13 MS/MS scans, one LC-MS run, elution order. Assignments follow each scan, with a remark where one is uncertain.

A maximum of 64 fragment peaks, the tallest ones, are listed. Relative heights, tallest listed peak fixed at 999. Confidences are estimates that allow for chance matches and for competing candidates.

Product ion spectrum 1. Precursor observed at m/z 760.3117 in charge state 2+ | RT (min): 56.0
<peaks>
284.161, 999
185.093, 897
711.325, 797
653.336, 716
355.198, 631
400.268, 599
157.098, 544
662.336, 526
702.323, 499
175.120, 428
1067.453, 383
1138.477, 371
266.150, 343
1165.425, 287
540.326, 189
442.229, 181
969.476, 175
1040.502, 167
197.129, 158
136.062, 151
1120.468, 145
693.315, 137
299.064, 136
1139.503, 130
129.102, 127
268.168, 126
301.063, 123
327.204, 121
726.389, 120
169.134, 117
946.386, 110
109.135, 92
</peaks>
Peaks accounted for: 157.098 = a2 | 169.134 = int. PV-CO | 175.120 = y1 | 185.093 = b2 | 197.129 = int. PV | 266.150 = b3-H2O | 268.168 = int. PVA | 284.161 = b3 | 327.204 = a4 | 355.198 = b4 | 400.268 = y3 | 442.229 = b5 | 540.326 = y5-H3PO4 | 711.325 = precursor-H3PO4 2+ | 726.389 = y7-H3PO4 | 1067.453 = y10-H3PO4 | 1165.425 = y10
Assignment: SPVASSS(ph)ADAS(ph)PKR, likely, 70%; SPVASS(ph)SADAS(ph)PKR, unlikely, 25%
Localization is not certain.
Taxon: Caenorhabditis elegans
Measured neutral mass: 1518.609 Da

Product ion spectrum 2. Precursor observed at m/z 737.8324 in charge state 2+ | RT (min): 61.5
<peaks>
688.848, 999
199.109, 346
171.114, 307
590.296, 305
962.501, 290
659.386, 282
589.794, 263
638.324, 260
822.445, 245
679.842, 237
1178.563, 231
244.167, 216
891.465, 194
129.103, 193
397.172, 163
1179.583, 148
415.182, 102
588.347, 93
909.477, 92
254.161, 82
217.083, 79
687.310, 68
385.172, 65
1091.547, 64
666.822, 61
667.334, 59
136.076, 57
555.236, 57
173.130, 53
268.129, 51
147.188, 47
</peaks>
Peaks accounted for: 129.103 = y1-H2O | 136.076 = Y immonium | 171.114 = a2 | 199.109 = b2 | 217.083 = int. SE | 244.167 = y2 | 254.161 = int. RP | 268.129 = b3-H2O | 385.172 = int. PSEA | 397.172 = b4-H2O | 415.182 = b4 | 555.236 = b6-H3PO4 | 588.347 = y5 | 589.794 = y11-H3PO4 2+ | 590.296 = y11-H3PO4 2+ 13C | 638.324 = y12-H3PO4 2+ | 659.386 = y6 | 687.310 = y12 2+ | 688.848 = precursor-H3PO4 2+ | 822.445 = y7 | 891.465 = y8-H3PO4 | 962.501 = y9-H3PO4 | 1091.547 = y10-H3PO4
Assignment: TPSEAS(ph)YASTRPK, confident, 98%
Intensity explained: 84%
Taxon: Caenorhabditis elegans
Measured neutral mass: 1473.650 Da

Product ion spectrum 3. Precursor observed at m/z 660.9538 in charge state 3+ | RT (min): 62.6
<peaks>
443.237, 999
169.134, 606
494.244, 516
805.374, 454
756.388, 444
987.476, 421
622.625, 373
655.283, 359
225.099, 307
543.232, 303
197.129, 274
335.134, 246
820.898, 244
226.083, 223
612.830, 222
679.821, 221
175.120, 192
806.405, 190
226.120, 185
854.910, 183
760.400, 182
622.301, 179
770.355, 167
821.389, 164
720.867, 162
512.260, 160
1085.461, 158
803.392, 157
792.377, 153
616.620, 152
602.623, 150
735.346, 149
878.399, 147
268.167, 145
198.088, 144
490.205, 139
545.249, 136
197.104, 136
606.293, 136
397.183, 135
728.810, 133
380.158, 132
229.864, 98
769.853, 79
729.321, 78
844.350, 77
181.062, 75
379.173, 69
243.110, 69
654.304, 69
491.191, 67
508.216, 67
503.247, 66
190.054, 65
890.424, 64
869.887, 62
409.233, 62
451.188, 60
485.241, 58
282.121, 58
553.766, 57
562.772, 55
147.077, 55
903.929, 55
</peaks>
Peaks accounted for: 175.120 = y1 | 225.099 = b2-H2O | 226.083 = b2-NH3 | 226.120 = int. PQ | 243.110 = b2 | 282.121 = b3-H2O | 379.173 = b4-H2O | 380.158 = b4-NH3 | 397.183 = b4 | 443.237 = y4 | 451.188 = y8 2+ | 494.244 = y10-H3PO4 2+ | 508.216 = b5-NH3 | 512.260 = y5-H3PO4 | 543.232 = y10 2+ | 562.772 = y11-H3PO4 2+ | 606.293 = y12-H3PO4 2+ | 654.304 = b6-H2O | 655.283 = y12 2+ | 679.821 = y13-H3PO4 2+ | 728.810 = y13 2+ | 792.377 = y15-H3PO4 2+ | 803.392 = y8-H3PO4 | 820.898 = y16-H3PO4 2+ | 844.350 = y7 | 869.887 = y16 2+ | 878.399 = b8-H2O | 890.424 = y9-H3PO4 | 987.476 = y10-H3PO4 | 1085.461 = y10
Assignment: QNGPQFSHPSGPHS(ph)PGNR, confident, 99%
Intensity explained: 51%
Taxon: Caenorhabditis elegans
Measured neutral mass: 1979.840 Da

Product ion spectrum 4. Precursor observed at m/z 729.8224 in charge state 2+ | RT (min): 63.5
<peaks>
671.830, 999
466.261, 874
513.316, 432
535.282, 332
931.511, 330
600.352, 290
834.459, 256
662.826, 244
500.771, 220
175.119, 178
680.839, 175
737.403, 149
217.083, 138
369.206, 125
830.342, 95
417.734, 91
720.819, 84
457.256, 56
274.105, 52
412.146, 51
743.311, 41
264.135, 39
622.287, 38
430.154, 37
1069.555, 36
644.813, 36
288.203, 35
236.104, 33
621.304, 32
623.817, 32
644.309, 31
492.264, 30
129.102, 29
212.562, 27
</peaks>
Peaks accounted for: 175.119 = y1 | 217.083 = b2 | 274.105 = b3 | 288.203 = y2 | 369.206 = y6 2+ | 417.734 = y7 2+ | 430.154 = b8 2+ | 457.256 = y8-H2O 2+ | 466.261 = y8 2+ | 500.771 = y9-H3PO4 2+ | 513.316 = y4 | 600.352 = y5 | 680.839 = precursor-H3PO4 2+ | 720.819 = precursor-H2O 2+ | 737.403 = y6 | 834.459 = y7 | 931.511 = y8
Assignment: TDGSS(ph)PPHSPQLR, confident, 98%
Intensity explained: 62%
Taxon: Caenorhabditis elegans
Measured neutral mass: 1457.630 Da

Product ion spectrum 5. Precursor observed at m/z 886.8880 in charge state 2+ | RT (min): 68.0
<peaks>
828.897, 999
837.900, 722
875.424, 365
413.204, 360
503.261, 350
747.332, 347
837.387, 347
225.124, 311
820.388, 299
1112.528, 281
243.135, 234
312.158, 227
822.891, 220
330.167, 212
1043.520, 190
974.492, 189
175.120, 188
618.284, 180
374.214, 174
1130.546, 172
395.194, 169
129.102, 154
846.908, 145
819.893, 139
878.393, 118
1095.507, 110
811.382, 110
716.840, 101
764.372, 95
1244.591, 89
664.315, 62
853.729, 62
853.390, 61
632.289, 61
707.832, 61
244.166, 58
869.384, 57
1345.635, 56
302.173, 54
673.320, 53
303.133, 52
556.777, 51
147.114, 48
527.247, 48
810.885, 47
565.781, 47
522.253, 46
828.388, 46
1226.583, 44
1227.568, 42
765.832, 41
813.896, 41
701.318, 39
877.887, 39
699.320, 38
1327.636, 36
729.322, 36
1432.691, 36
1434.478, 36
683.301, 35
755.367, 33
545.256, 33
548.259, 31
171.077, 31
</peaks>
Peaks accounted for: 175.120 = y1 | 225.124 = b2-H2O | 243.135 = b2 | 302.173 = a3 | 303.133 = int. STN | 312.158 = b3-H2O | 330.167 = b3 | 374.214 = y3 | 413.204 = b4-H2O | 503.261 = y4 | 522.253 = y9-H3PO4 2+ | 527.247 = b5-H2O | 545.256 = b5 | 565.781 = y10-H3PO4 2+ | 618.284 = y5 | 632.289 = b6 | 673.320 = y12-H3PO4 2+ | 701.318 = b7-H3PO4 | 716.840 = y13-H3PO4 2+ | 729.322 = y6-H2O | 747.332 = y6 | 765.832 = y13 2+ | 837.900 = precursor-H3PO4 2+ | 875.424 = y7 | 877.887 = precursor-H2O 2+ | 974.492 = y8 | 1043.520 = y9-H3PO4 | 1130.546 = y10-H3PO4 | 1244.591 = y11-H3PO4 | 1345.635 = y12-H3PO4 | 1432.691 = y13-H3PO4
Assignment: (ac)-SLSTNSS(ph)VKEDEAQR, confident, 99%
Intensity explained: 55%
Taxon: Caenorhabditis elegans
Measured neutral mass: 1771.761 Da

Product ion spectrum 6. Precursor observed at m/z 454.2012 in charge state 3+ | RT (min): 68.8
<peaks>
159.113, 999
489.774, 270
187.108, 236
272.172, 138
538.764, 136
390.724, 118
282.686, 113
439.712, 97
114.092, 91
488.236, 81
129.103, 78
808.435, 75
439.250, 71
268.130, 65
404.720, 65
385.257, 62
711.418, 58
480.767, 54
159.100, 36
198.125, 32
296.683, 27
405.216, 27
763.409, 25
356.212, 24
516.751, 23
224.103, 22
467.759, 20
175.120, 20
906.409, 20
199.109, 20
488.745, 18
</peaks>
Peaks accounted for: 159.113 = a2 | 175.120 = y1 | 187.108 = b2 | 199.109 = int. TP | 272.172 = y2 | 356.212 = y6-H3PO4 2+ | 385.257 = y3 | 439.712 = y7-H3PO4 2+ | 488.236 = y8-H3PO4 2+ | 538.764 = y9-H3PO4 2+ | 711.418 = y6-H3PO4
Assignment: SVTPS(ph)EKS(ph)LPR, probable, 90%
Intensity explained: 60%
Taxon: Caenorhabditis elegans
Measured neutral mass: 1359.582 Da

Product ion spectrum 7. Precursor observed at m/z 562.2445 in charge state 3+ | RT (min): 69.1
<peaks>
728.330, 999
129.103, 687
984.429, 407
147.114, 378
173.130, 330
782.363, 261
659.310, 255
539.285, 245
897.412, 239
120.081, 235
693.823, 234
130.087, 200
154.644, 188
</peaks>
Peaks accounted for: 120.081 = F immonium | 129.103 = y1-H2O | 130.087 = y1-NH3 | 147.114 = y1 | 173.130 = a2 | 539.285 = y5 | 659.310 = y13 2+ | 693.823 = y14-H3PO4 2+ | 782.363 = y8 | 897.412 = y9 | 984.429 = y10
Assignment: ISS(ph)PVHSDAGDASSFK, probable, 85%
Intensity explained: 75%
Taxon: Caenorhabditis elegans
Measured neutral mass: 1683.712 Da

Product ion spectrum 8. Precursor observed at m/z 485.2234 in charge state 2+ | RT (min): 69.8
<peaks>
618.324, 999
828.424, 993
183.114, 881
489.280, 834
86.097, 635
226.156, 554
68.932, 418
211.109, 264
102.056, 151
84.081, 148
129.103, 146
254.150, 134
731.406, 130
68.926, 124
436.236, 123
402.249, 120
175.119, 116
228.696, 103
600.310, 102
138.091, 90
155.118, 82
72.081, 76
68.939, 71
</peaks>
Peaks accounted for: 86.097 = L/I immonium | 102.056 = E immonium | 175.119 = y1 | 254.150 = b3-H3PO4 | 402.249 = y3 | 436.236 = precursor-H3PO4 2+ | 489.280 = y4 | 600.310 = y5-H2O | 618.324 = y5 | 731.406 = y6
Assignment: AS(ph)IESLNR, confident, 98%
Intensity explained: 46%
Taxon: Caenorhabditis elegans
Measured neutral mass: 968.432 Da

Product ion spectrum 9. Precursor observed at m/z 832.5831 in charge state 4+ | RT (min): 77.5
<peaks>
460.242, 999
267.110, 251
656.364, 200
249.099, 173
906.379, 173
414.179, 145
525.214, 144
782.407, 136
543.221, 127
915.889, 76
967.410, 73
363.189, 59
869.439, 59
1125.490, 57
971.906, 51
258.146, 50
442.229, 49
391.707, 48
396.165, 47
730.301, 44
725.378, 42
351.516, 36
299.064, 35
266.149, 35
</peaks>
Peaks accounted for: 249.099 = b2-H2O | 258.146 = y2-H2O | 267.110 = b2 | 363.189 = y3 | 391.707 = y8-H3PO4 2+ | 396.165 = b3-H2O | 414.179 = b3 | 442.229 = y4-H2O | 460.242 = y4 | 525.214 = b4-H2O | 543.221 = b4 | 656.364 = y6 | 725.378 = y7-H3PO4 | 730.301 = b12 2+ | 782.407 = y8-H3PO4 | 869.439 = y9-H3PO4 | 915.889 = b16 2+ | 967.410 = y9 | 971.906 = b17-NH3 2+ | 1125.490 = y11
Assignment: EHFEPEDDHSHVVGSQEY(ph)SASGS(ph)PVPSEK, possible, 45%; EHFEPEDDHSHVVGS(ph)QEYSASGS(ph)PVPSEK, unlikely, 20%; EHFEPEDDHSHVVGSQEYS(ph)ASGS(ph)PVPSEK, unlikely, 15%
Localization is not certain.
Taxon: Caenorhabditis elegans
Measured neutral mass: 3326.303 Da

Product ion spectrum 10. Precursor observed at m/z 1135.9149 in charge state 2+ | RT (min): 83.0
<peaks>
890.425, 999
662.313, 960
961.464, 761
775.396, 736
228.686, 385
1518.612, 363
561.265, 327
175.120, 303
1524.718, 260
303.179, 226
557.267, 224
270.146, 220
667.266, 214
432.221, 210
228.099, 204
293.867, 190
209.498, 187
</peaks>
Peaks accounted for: 175.120 = y1 | 270.146 = b3-H3PO4 | 303.179 = y2 | 432.221 = y3 | 561.265 = y4 | 662.313 = y5 | 775.396 = y6 | 890.425 = y7 | 961.464 = y8 | 1518.612 = y13-H3PO4
Assignment: SLS(ph)SAEDS(ph)EDEADLTEEQR, possible, 60%; SLSS(ph)AEDS(ph)EDEADLTEEQR, unlikely, 25%; S(ph)LSSAEDS(ph)EDEADLTEEQR, unlikely, 15%
Localization is not certain.
Taxon: Caenorhabditis elegans
Measured neutral mass: 2269.815 Da

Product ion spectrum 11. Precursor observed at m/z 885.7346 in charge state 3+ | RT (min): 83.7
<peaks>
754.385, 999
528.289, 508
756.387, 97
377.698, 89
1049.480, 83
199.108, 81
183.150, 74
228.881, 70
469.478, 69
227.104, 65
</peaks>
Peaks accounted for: 199.108 = int. EP-CO | 227.104 = int. EP | 377.698 = y6 2+ | 528.289 = y4 | 754.385 = y6 | 1049.480 = b11-H3PO4
Assignment: ISGSEPS(ph)PSPQPLTDDNVPEPQQR, unlikely, 20%; ISGSEPSPS(ph)PQPLTDDNVPEPQQR, unlikely, 20%; IS(ph)GSEPSPSPQPLTDDNVPEPQQR, unlikely, 5%; ISGS(ph)EPSPSPQPLTDDNVPEPQQR, unlikely, 5%
Localization is not certain.
Measured neutral mass: 2654.182 Da

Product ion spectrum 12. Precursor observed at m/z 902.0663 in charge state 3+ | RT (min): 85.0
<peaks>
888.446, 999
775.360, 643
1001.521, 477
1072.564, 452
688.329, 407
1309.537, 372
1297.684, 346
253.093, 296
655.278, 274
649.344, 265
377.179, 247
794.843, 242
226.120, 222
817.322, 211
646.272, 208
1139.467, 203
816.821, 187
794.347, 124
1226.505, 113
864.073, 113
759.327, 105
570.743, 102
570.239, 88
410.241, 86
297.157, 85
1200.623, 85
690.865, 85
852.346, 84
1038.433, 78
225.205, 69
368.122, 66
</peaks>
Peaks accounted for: 226.120 = int. PQ | 253.093 = b2 | 297.157 = int. PQA | 368.122 = b3 | 377.179 = y3 | 410.241 = int. PQAI | 570.239 = b9 2+ | 570.743 = b9 2+ 13C | 649.344 = y12 2+ | 655.278 = b11-H3PO4 2+ | 688.329 = y6 | 690.865 = y13-H3PO4 2+ | 775.360 = y7 | 816.821 = b13 2+ | 817.322 = b13 2+ 13C | 852.346 = b14 2+ | 888.446 = y8 | 1001.521 = y9 | 1038.433 = b8 | 1072.564 = y10 | 1139.467 = b9 | 1200.623 = y11 | 1226.505 = b10 | 1297.684 = y12 | 1309.537 = b11-H3PO4
Assignment: DHDQERQETST(ph)PQAILSPVDSDR, probable, 95%
Intensity explained: 88%
Taxon: Caenorhabditis elegans
Measured neutral mass: 2703.177 Da

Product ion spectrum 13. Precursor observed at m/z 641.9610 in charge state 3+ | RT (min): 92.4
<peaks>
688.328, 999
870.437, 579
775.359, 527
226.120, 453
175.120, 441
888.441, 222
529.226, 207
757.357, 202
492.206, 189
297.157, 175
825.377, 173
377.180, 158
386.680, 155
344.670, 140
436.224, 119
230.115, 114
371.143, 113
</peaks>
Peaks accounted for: 175.120 = y1 | 226.120 = int. PQ | 230.115 = a2 | 297.157 = int. PQA | 344.670 = y6 2+ | 377.180 = y3 | 492.206 = y4 | 529.226 = b5-H3PO4 | 688.328 = y6 | 757.357 = y7-H2O | 775.359 = y7 | 825.377 = b8-H3PO4 | 870.437 = y8-H2O | 888.441 = y8
Assignment: QETST(ph)PQAILSPVDSDR, possible, 50%; QETS(ph)TPQAILSPVDSDR, unlikely, 30%; QET(ph)STPQAILSPVDSDR, unlikely, 15%
Localization is not certain.
Taxon: Caenorhabditis elegans
Measured neutral mass: 1922.861 Da

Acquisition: Species sampled: Caenorhabditis elegans. Sample details: material: whole animals, neuronal proteins labelled by TurboID; genotype: pan-neuronal pkc-1(A160E) gain of function; pan-neuronal TurboID; time: young adult; extract: streptavidin-enriched proteins, phosphopeptides. Proteins were cut into peptides with trypsin. Instrument: Q Exactive HF; fragmentation: HCD.